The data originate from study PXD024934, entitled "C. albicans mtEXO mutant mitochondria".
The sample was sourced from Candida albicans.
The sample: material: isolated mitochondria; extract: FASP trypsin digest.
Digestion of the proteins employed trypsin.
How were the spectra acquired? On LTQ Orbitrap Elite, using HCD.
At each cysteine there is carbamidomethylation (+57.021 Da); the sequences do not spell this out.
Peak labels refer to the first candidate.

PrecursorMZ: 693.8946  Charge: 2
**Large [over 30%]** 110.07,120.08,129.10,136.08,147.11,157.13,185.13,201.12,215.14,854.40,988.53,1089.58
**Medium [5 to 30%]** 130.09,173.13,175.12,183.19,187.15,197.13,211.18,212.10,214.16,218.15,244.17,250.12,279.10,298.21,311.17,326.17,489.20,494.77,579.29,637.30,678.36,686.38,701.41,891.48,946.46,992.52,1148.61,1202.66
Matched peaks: y8 = 988.53 | a2 = 157.13 | b2 = 185.13 | imm F = 120.08 | y9 = 1089.58 | y1 = 175.12 | b3 = 298.21 | y5 = 678.36 | y8^2 = 494.77 | y4 = 579.29 | internal PNV = 311.17 | y10 = 1202.66 | y7 = 891.48
Top hit: AIITPNVVEFQR - 0.99
Chemical formula: C63H103N17O18
Calculated mass: 1385.7667 Da
Precursor error: +5.7 ppm
Explained intensity: 36%
Protein: ATP-dependent (S)-NAD(P)H-hydrate dehydratase (CAALFM_C602030CA, Q59M69)
Species: Candida albicans
Residues the ladder does not order: A1-I2, N6-V7, E9-Q11